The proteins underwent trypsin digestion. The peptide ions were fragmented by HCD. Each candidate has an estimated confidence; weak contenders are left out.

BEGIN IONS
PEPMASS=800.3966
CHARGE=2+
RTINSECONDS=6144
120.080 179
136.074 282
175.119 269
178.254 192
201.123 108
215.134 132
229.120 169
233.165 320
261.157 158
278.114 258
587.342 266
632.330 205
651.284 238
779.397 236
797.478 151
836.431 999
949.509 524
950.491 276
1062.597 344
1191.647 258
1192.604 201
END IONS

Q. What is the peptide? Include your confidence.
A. GGYMEIIGFSQEIR (99%)

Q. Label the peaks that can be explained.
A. 120.080 -> imm(F) | 136.074 -> imm(Y) | 175.119 -> y1 | 278.114 -> b3 | 632.330 -> y5 | 651.284 -> b6 | 779.397 -> y6 | 836.431 -> y7 | 949.509 -> y8 | 1062.597 -> y9 | 1191.647 -> y10

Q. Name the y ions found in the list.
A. y1, y5, y6, y7, y8, y9 and y10.

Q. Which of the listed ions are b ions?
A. b3 and b6.

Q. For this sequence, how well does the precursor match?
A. The deviation from the calculated m/z of 800.3954 is +1.5 ppm.

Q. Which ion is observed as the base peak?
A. m/z 836.431, ion y7, the last 7 residues (GFSQEIR), charge 1+.